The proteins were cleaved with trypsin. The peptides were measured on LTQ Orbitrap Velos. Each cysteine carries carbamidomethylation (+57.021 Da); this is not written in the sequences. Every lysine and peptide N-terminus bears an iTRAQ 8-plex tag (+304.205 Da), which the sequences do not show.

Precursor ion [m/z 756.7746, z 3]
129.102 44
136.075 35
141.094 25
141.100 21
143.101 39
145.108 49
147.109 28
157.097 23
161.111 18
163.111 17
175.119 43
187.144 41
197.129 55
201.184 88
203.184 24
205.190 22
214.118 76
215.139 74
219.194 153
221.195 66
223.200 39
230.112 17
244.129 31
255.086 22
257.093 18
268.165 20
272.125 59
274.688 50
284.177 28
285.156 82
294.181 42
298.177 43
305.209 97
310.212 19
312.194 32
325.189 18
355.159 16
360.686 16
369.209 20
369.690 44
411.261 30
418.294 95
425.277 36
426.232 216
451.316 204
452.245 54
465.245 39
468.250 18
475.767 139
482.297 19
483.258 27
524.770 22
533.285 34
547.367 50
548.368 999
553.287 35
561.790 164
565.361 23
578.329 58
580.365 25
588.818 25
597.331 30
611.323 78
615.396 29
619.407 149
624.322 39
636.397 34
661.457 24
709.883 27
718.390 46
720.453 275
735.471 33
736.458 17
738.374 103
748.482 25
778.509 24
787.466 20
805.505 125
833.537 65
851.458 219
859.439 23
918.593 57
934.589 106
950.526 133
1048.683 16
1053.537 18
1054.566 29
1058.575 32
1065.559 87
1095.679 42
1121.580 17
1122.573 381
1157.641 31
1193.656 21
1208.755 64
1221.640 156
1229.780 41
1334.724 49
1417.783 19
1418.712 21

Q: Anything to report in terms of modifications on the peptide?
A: Yes, record oxidation on M1.

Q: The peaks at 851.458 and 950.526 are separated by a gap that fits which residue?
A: The peaks are 99.068 apart, matching valine (V) with residue mass 99.068.

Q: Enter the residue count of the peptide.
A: Residues: 16.

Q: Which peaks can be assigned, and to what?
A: 451.316 is y1 +K; 548.368 is y2 +P; 274.688 is y2++; 619.407 is y3 +A; 720.453 is y4 +T; 833.537 is y5 +L; 934.589 is y6 +T; 452.245 is b1 +M[+15.9949]; 738.374 is b4 +TAN; 851.458 is b5 +L; 950.526 is b6 +V; 1065.559 is b7 +D; 1122.573 is b8 +G; 1221.640 is b9 +V; 1334.724 is b10 +L; 565.361 is y8-NH3++; 1058.575 is b8-CH4SO; 1157.641 is b9-CH4SO; 129.102 is int GV-CO; 157.097 is int GV; 187.144 is int LT-CO; 197.129 is int LT-H2O; 215.139 is int LT; 272.125 is int VDG; 305.209 is whole tag

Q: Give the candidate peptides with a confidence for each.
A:
1) M[+15.9949]TANLVDGVLTLTAPK (confident, 99%)

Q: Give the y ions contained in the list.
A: y1, y2, y3, y4, y5 and y6.